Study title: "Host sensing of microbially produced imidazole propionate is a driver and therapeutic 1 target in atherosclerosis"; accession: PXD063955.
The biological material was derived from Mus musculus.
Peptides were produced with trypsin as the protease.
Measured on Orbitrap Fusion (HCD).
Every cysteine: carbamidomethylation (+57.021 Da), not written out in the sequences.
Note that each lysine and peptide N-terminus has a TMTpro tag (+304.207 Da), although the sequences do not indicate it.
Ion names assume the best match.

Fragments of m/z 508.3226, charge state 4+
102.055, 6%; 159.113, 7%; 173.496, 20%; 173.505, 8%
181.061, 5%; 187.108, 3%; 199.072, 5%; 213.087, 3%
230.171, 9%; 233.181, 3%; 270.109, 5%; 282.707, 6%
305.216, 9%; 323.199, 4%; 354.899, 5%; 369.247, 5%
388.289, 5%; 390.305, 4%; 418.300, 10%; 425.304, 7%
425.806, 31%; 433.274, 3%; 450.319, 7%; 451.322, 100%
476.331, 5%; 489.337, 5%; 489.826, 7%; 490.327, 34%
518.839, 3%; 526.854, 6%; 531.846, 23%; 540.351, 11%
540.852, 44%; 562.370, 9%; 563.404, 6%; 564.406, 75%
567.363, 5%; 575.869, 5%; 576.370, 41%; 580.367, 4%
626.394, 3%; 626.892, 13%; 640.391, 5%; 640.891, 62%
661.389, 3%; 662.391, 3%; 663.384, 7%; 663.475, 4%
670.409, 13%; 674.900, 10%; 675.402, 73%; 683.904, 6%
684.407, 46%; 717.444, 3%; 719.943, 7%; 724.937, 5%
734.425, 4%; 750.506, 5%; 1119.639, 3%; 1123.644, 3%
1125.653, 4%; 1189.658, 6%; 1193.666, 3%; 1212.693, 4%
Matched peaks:
| m/z | ion |
|---|---|
| 451.322 | y1 +K |
| 564.406 | y2 +L |
| 282.707 | y2^2 |
| 663.475 | y3 +V |
| 750.506 | y4 +S |
| 418.300 | b1 +L |
| 425.806 | b2^2 +K |
| 490.327 | b3^2 +E |
| 540.852 | b4^2 +T |
| 576.370 | b5^2 +A |
| 640.891 | b6^2 +E |
| 684.407 | b7^2 +S |
| 531.846 | b4-18^2 |
| 567.363 | b5-18^2 |
| 675.402 | b7-18^2 |
| 724.937 | b8-18^2 |
| 390.305 | a1 |
| 159.113 | SV-28 internal |
| 187.108 | SV internal |
| 102.055 | immonium E |
| 305.216 | cleaved tag |
Candidate: LKETAESVLK
P(correct): 0.99
Modifications: only the fixed ones
Chemical formula: C73[13C]21H163N15[15N]6O26
Precursor mass error: +0.4 ppm
Bonds covered: 9 of 9
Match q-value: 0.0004
Protein's organism: Mus musculus
Order taken from the database: none